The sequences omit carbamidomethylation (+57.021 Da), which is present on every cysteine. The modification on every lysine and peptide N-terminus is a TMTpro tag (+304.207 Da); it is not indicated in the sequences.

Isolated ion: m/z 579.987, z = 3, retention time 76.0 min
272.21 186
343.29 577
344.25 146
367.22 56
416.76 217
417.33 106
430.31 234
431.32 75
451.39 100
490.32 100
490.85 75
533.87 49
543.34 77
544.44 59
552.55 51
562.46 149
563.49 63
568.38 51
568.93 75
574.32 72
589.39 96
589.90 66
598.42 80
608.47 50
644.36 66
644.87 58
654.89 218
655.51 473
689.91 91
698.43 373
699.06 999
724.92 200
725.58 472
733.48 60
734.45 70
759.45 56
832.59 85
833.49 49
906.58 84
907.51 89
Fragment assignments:
272.21 → y2+ +PR
343.29 → y3+ +A
430.31 → y4+ +S
543.34 → y5+ +L
759.45 → y7+ +SE
906.58 → y8+ +F
733.48 → b4+
832.59 → b5+ +V
490.32 → b6++ +F
533.87 → b7++ +S
598.42 → b8++ +E
654.89 → b9++ +L
698.43 → b10++ +S
589.39 → b8-H2O++
724.92 → b11-H2O++
431.32 → y4+ isotope
833.49 → b5+ isotope
Proposed peptide: TNVNVFSELSAPR - 99%
Formula: C70[13C]7H125N19[15N]2O24
Share of listed intensity explained: 42%
Source protein: Retinoic acid-induced protein 3 (GPRC5A, Q8NFJ5)
Position in protein: 160-172
Stretches of unproven order: T1-N4, P12-R13

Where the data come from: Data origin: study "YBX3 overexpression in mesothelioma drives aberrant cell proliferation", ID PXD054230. Source species: Homo sapiens. Sample conditions: material: cultured cells; extract: OOPS interface (RNA-bound proteins); mixed conditions: mesothelioma patient-derived cell lines 7T, 8T, 13T and healthy primary control cells. The sample was digested using trypsin. Fragmentation by CID; spectra measured on Orbitrap Fusion Lumos. Fragments were measured at unit resolution, so match them within 0.5 m/z.